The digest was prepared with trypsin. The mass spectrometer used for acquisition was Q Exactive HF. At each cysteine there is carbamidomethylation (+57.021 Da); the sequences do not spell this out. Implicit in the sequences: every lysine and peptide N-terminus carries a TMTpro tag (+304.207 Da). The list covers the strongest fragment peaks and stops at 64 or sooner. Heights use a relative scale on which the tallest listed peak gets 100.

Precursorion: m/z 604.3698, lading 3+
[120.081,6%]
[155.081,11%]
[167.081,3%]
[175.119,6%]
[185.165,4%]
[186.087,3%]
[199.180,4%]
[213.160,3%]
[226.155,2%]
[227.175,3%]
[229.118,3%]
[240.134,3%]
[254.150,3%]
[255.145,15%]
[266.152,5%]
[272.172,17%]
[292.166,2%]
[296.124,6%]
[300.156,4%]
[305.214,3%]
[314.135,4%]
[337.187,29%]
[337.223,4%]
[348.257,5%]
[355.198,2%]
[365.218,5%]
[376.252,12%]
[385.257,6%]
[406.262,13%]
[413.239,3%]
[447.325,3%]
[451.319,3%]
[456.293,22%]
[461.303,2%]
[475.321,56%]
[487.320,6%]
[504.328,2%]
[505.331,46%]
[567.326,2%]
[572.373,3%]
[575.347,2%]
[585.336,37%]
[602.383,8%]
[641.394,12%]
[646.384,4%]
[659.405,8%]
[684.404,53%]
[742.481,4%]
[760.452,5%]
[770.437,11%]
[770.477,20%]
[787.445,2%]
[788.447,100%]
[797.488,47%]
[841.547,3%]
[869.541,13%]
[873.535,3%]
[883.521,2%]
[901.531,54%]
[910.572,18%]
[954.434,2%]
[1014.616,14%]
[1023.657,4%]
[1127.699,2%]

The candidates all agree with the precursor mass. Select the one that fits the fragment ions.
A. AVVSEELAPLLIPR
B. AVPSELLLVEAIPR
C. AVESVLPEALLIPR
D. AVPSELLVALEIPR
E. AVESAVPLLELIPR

Choose B, AVPSELLLVEAIPR.

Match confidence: 99%
Labelled peaks:
  175.119 y1
  272.172 y2
  385.257 y3
  456.293 y4
  585.336 y5
  684.404 y6
  797.488 y7
  910.572 y8
  1023.657 y9
  376.252 b1
  475.321 b2
  572.373 b3
  659.405 b4
  788.447 b5
  901.531 b6
  1014.616 b7
  1127.699 b8
  255.145 y2-17
  567.326 y5-18
  641.394 b4-18
  770.437 b5-18
  883.521 b6-18
  348.257 a1
  447.325 a2
  760.452 a5
  873.535 a6
  185.165 int. LV-28
  199.180 int. LL-28
  213.160 int. LV
  227.175 int. LL
  229.118 int. VE
  296.124 int. PSE-18
  300.156 int. VEA
  314.135 int. PSE
  413.239 int. LVEA
  305.214 cleaved tag